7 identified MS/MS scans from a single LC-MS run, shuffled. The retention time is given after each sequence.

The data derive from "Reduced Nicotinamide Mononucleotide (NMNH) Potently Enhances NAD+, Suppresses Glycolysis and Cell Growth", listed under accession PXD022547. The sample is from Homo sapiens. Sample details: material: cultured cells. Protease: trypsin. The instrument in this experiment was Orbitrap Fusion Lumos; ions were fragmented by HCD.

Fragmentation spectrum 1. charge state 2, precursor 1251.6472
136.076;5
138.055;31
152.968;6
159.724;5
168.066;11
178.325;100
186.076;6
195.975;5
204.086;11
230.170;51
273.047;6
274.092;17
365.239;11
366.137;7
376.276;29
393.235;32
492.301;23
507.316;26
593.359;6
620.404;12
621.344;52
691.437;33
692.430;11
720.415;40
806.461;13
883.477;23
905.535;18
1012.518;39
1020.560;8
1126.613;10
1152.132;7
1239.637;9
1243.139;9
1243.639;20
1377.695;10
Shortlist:
* (tmt)-YVEVYEINNEDVDALMK(tmt) - 99%
Matched peaks: 136.076 (imm. Y) | 230.170 (tag ion) | 365.239 (a(1)) | 376.276 (y(1)) | 393.235 (b(1)) | 492.301 (b(2)) | 507.316 (y(2)) | 593.359 (a(3)) | 620.404 (y(3)) | 621.344 (b(3)) | 691.437 (y(4)) | 720.415 (b(4)) | 806.461 (y(5)) | 883.477 (b(5)) | 905.535 (y(6)) | 1012.518 (b(6)) | 1020.560 (y(7)) | 1239.637 (b(8)) | 1243.139 (prec-NH3(2+)) | 1243.639 (prec-NH3(2+) 13C) | 1377.695 (y(10))
RT: 86.7 min

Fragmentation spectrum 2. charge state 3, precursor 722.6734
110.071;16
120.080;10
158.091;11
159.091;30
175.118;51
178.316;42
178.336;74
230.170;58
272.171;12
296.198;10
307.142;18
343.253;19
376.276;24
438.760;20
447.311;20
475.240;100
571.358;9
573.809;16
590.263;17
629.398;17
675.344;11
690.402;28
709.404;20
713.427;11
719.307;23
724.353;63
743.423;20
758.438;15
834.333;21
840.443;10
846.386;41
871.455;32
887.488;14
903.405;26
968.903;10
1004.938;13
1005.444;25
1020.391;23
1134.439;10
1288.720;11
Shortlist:
* (tmt)-IFREEQNGEDEDGGWR - 99%
Matched peaks: 120.080 (imm. F) | 158.091 (y(1)-NH3) | 159.091 (imm. W) | 175.118 (y(1)) | 230.170 (tag ion) | 343.253 (b(1)) | 475.240 (y(4)) | 573.809 (b(7)(2+)) | 590.263 (y(5)) | 629.398 (b(3)-NH3) | 719.307 (y(6)) | 724.353 (b(10)(2+)) | 758.438 (b(4)-NH3) | 834.333 (y(7)) | 846.386 (b(12)(2+)) | 887.488 (b(5)-NH3) | 903.405 (b(14)(2+)) | 1020.391 (y(9)) | 1134.439 (y(10))
RT: 43.7 min

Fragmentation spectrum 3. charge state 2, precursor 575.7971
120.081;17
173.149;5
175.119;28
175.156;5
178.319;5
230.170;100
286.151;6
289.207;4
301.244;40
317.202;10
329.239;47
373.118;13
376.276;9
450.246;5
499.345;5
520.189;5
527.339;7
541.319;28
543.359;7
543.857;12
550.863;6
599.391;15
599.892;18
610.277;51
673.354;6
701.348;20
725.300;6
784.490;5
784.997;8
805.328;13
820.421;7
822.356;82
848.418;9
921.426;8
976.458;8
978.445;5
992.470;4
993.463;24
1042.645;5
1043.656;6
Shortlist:
* (tmt)-VPDC(cam)FQR - 99%
Matched peaks: 120.081 (imm. F) | 175.119 (y(1)) | 230.170 (tag ion) | 286.151 (y(2)-NH3) | 301.244 (a(1)) | 329.239 (b(1)) | 373.118 (internal PDC(cam)) | 450.246 (y(3)) | 520.189 (internal PDC(cam)F) | 541.319 (b(3)) | 610.277 (y(4)) | 673.354 (a(4)) | 701.348 (b(4)) | 725.300 (y(5)) | 805.328 (y(6)-NH3) | 820.421 (a(5)) | 822.356 (y(6)) | 848.418 (b(5))
RT: 36.7 min

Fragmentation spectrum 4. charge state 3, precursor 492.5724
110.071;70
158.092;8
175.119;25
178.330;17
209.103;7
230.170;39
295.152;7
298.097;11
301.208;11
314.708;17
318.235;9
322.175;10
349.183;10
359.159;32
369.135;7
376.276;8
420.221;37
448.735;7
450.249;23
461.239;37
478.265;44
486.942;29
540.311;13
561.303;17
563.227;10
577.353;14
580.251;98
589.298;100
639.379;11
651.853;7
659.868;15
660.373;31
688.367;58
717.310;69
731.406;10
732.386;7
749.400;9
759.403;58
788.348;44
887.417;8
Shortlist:
* (tmt)-AC(cam)QVAHC(cam)ASSR - 99%
Matched peaks: 110.071 (imm. H) | 158.092 (y(1)-NH3) | 175.119 (y(1)) | 209.103 (internal AH) | 230.170 (tag ion) | 298.097 (internal HC(cam)) | 301.208 (b(1)) | 349.183 (y(3)) | 359.159 (y(6)(2+)) | 369.135 (internal AHC(cam)) | 420.221 (y(4)) | 448.735 (b(6)(2+)) | 461.239 (b(2)) | 561.303 (a(3)) | 563.227 (y(5)-NH3) | 580.251 (y(5)) | 589.298 (b(3)) | 660.373 (a(4)) | 688.367 (b(4)) | 717.310 (y(6)) | 731.406 (a(5)) | 759.403 (b(5)) | 788.348 (y(7)) | 887.417 (y(8))
RT: 18.3 min

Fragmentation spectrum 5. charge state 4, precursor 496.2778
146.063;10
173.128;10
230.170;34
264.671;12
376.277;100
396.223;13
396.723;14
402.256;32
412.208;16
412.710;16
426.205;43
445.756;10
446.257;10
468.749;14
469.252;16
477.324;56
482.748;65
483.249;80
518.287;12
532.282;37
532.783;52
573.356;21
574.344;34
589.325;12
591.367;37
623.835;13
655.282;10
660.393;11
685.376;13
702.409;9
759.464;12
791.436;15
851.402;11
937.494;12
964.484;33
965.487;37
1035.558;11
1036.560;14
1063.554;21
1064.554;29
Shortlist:
* (ac)-MMGHRPVLVLSQNTK(tmt) - 99%
Matched peaks: 146.063 (a(1)) | 230.170 (tag ion) | 376.277 (y(1)) | 426.205 (b(7)(2+)) | 477.324 (y(2)) | 482.748 (b(8)(2+)) | 532.282 (b(9)(2+)) | 573.356 (y(3)-H2O) | 574.344 (y(3)-NH3) | 591.367 (y(3)) | 655.282 (b(5)) | 851.402 (b(7)) | 964.484 (b(8)) | 965.487 (b(8) 13C) | 1035.558 (a(9)) | 1036.560 (a(9) 13C) | 1063.554 (b(9))
RT: 49.3 min

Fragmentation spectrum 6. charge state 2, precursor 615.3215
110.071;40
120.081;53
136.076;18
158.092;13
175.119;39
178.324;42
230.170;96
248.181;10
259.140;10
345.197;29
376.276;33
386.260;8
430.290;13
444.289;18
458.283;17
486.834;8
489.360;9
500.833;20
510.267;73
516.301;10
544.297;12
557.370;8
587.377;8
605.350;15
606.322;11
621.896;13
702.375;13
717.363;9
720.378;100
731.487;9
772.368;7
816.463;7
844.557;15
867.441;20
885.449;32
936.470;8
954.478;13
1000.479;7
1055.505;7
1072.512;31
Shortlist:
* (tmt)-DLFDFSTR - 99%
Matched peaks: 120.081 (imm. F) | 158.092 (y(1)-NH3) | 175.119 (y(1)) | 230.170 (tag ion) | 259.140 (y(2)-NH3) | 345.197 (b(1)) | 430.290 (a(2)) | 458.283 (b(2)) | 510.267 (y(4)) | 605.350 (b(3)) | 606.322 (prec-H2O(2+)) | 702.375 (b(4)-H2O) | 720.378 (b(4)) | 772.368 (y(6)) | 867.441 (b(5)) | 885.449 (y(7)) | 936.470 (b(6)-H2O) | 954.478 (b(6))
RT: 67.0 min

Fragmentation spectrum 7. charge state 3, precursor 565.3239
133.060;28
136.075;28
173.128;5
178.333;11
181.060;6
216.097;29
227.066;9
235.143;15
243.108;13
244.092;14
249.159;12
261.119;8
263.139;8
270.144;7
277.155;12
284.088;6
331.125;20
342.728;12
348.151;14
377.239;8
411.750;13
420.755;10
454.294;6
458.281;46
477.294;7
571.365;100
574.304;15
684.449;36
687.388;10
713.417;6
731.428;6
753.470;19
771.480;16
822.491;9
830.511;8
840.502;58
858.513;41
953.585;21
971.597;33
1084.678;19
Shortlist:
* (tmt)-IDLLSSLIYVSQN - 99%
Matched peaks: 133.060 (y(1)) | 136.075 (imm. Y) | 216.097 (internal SQ) | 235.143 (internal YV-CO) | 243.108 (y(2)-H2O) | 244.092 (y(2)-NH3) | 249.159 (internal IY-CO) | 261.119 (y(2)) | 263.139 (internal YV) | 277.155 (internal IY) | 331.125 (y(3)-NH3) | 348.151 (y(3)) | 458.281 (b(2)) | 571.365 (b(3)) | 684.449 (b(4)) | 753.470 (b(5)-H2O) | 771.480 (b(5)) | 840.502 (b(6)-H2O) | 858.513 (b(6)) | 953.585 (b(7)-H2O) | 971.597 (b(7)) | 1084.678 (b(8))
RT: 109.4 min